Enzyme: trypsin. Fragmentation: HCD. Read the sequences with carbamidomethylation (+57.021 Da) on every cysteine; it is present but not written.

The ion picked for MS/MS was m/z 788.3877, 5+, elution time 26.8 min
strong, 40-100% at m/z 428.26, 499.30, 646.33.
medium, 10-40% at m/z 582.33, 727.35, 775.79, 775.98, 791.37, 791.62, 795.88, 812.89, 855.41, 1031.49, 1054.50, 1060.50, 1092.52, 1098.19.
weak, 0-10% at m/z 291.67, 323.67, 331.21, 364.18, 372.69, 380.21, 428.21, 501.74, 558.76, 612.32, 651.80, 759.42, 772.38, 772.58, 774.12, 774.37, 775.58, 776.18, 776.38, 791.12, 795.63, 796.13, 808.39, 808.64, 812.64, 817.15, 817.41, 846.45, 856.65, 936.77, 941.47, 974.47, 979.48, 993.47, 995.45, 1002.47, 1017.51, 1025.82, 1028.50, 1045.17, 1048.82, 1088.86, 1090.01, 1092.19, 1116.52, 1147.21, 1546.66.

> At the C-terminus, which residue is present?
The residue is arginine (R).

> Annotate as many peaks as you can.
mz,ion
331.21,y3 +VGR
428.26,y4 +P
499.30,y5 +A
646.33,y6 +M[+15.9949]
323.67,y6++
759.42,y7 +L
380.21,y7++
846.45,y8 +S
1017.51,y10 +GN
941.47,y24+++
979.48,y25+++ +N
1028.50,y26+++ +F
612.32,b7
727.35,b8 +D
364.18,b8++
855.41,b9 +Q
428.21,b9++
1002.47,b10 +F
501.74,b10++
1116.52,b11 +N
558.76,b11++
651.80,b12++ +W
1546.66,b14 +ED
995.45,b18++
936.77,b24+++
974.47,b25+++ +L
993.47,b26+++ +G
1031.49,b27+++ +N
1060.50,b28+++ +S
1098.19,b29+++ +L
1147.21,b30+++ +M[+15.9949]
582.33,y6-CH4SO
291.67,y6-CH4SO++
775.58,precursor-CH4SO^5
775.79,precursor-CH4SO^5 isotope
775.98,precursor-CH4SO^5 2nd isotope
776.18,precursor-CH4SO^5 3rd isotope

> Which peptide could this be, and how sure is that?
GGVRGGQDQFNWEDVKTDKQRENYLGNSLM[+15.9949]APVGR [very strong]

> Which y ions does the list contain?
y3, y4, y5, y6, y7, y8, y10, y24, y25 and y26.

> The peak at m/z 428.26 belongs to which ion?
It is y4 at m/z 428.26: the last 4 residues (PVGR), charge 1+.